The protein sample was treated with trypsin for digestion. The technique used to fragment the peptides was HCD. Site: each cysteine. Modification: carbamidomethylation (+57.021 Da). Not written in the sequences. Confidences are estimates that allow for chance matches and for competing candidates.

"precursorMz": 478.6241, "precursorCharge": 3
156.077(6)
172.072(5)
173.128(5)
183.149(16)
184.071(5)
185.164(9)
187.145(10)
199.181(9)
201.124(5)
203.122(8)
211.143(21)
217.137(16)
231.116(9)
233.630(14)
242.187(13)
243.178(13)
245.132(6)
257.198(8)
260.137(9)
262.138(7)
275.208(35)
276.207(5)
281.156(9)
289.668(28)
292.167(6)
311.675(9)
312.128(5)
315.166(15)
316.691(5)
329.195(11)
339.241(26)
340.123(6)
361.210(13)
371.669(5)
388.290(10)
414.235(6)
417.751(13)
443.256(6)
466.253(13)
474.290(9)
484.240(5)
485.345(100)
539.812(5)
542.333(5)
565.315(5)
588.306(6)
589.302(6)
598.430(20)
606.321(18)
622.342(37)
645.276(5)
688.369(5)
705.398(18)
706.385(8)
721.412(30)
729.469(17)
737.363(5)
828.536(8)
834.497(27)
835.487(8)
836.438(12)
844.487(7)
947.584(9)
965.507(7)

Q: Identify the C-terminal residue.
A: Lysine (K).

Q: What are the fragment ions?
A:
m/z 275.208: y2+ +KK
m/z 388.290: y3+ +L
m/z 485.345: y4+ +P
m/z 243.178: y4++
m/z 598.430: y5+ +I
m/z 729.469: y6+ +M
m/z 828.536: y7+ +V
m/z 292.167: b2+ +YK
m/z 606.321: b5+ +NSL
m/z 705.398: b6+ +V
m/z 836.438: b7+ +M
m/z 257.198: y2-H2O+
m/z 588.306: b5-H2O+
m/z 589.302: b5-NH3+
m/z 688.369: b6-NH3+
m/z 466.253: b8-H2O++
m/z 315.166: int NSL
m/z 339.241: int PLK
m/z 414.235: int NSLV

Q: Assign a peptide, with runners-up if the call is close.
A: YKNSLVMIPLKK (99%)
Likely also present: AGNNMLLVGVHGPR, charge 3, m/z 478.93; its peaks: y3+ 329.195, y6+ 622.342, y7+ 721.412, y8+ 834.497, y9+ 947.584